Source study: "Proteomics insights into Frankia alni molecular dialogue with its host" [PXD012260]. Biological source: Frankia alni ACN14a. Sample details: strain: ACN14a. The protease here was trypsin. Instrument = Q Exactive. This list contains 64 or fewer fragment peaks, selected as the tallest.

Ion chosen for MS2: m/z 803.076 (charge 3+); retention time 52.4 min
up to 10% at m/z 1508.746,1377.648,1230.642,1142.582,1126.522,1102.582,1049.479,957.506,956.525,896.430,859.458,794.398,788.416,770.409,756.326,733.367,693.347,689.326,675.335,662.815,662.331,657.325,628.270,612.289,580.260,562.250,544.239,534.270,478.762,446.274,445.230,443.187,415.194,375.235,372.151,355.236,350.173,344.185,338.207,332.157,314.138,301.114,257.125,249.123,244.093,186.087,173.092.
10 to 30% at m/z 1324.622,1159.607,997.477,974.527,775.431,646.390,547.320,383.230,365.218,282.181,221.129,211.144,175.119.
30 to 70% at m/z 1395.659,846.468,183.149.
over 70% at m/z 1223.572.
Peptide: TFTTELLAGDQAGQQAEVTATVR
Assignment confidence: secure, 99%
Modifications: none; Formula: C102H167N29O38; Monoisotopic mass: 2406.2027 Da; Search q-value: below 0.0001; Order not fixed by the main ion series: T1-F2, T4-E5, L7-Q11, T21-V22
Assigned peaks: y1 = 175.119, a2 = 221.129, AGD internal = 244.093, b2 = 249.123, QAG internal = 257.125, GDQ internal = 301.114, b3-H2O = 332.157, TEL internal = 344.185, b3 = 350.173, LLAG internal = 355.236, AGDQ internal = 372.151, y3 = 375.235, TTEL internal = 445.230, y4 = 446.274, y9-H2O²⁺ = 478.762, y5 = 547.320, b5-H2O = 562.250, b5 = 580.260, y6 = 646.390, b6-H2O = 675.335, b6 = 693.347, y7 = 775.431, b7-H2O = 788.416, y8 = 846.468, b8-H2O = 859.458, y9-NH3 = 957.506, y9 = 974.527, y10 = 1102.582, y11-NH3 = 1142.582, y11 = 1159.607, y12 = 1230.642